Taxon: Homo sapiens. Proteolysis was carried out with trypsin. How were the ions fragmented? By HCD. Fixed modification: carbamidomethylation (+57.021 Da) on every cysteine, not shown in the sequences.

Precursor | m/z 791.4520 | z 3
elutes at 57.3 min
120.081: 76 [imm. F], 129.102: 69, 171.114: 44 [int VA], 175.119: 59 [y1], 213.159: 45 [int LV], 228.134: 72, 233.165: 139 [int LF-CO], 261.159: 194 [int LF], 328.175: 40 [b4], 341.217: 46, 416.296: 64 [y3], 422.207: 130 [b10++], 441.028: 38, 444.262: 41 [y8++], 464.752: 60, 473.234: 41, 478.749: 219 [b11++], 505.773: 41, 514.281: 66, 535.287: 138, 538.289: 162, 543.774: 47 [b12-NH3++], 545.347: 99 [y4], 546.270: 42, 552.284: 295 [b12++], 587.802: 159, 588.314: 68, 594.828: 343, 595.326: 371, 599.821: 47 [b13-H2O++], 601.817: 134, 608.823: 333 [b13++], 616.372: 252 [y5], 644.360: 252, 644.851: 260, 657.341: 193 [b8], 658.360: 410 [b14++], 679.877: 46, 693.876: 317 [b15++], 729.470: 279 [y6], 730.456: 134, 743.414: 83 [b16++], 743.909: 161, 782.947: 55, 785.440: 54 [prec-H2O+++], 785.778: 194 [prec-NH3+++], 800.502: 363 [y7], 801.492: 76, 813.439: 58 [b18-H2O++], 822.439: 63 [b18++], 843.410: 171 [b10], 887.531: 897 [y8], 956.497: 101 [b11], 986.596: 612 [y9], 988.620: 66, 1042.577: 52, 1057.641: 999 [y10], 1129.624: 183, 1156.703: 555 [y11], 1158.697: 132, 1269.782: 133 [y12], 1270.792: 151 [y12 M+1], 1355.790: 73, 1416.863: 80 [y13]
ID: GGGRGSGKGELFLVAVSAIAEKLR
Reliability: 99%
Could also be: none close
Modifications: none
Molecular formula: C104H178N32O31
Intensity explained: 70%
Precursor neutral mass: 2371.334 Da
Residues whose order the peaks leave open: G1-R4, G5-K8, G9-E10, K22-L23